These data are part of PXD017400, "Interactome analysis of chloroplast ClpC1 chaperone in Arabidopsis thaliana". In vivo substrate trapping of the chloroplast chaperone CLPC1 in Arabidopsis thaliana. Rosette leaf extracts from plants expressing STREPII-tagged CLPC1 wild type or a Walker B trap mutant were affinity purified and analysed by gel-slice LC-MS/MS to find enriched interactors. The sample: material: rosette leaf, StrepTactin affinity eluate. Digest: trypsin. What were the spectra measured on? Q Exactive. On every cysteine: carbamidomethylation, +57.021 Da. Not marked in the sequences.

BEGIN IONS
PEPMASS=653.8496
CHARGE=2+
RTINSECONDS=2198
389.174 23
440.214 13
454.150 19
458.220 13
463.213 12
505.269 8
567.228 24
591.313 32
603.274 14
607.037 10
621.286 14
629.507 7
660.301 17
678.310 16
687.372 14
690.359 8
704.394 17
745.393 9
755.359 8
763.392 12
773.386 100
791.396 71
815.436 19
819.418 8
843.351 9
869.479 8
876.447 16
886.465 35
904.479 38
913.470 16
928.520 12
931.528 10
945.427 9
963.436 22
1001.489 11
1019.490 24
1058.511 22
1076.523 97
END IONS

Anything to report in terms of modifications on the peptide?
None to report.

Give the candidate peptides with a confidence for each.
* EAKEYGLIDGVI | secure, 99%

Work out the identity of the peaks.
- b4, 458.22
- b5, 621.29
- b6, 678.31
- b7, 791.40
- b8, 904.48
- b9, 1019.49
- b10, 1076.52
- b4-H2O, 440.21
- b5-H2O, 603.27
- b6-H2O, 660.30
- b7-H2O, 773.39
- b8-H2O, 886.47
- b9-H2O, 1001.49
- b10-H2O, 1058.51
- a7, 763.39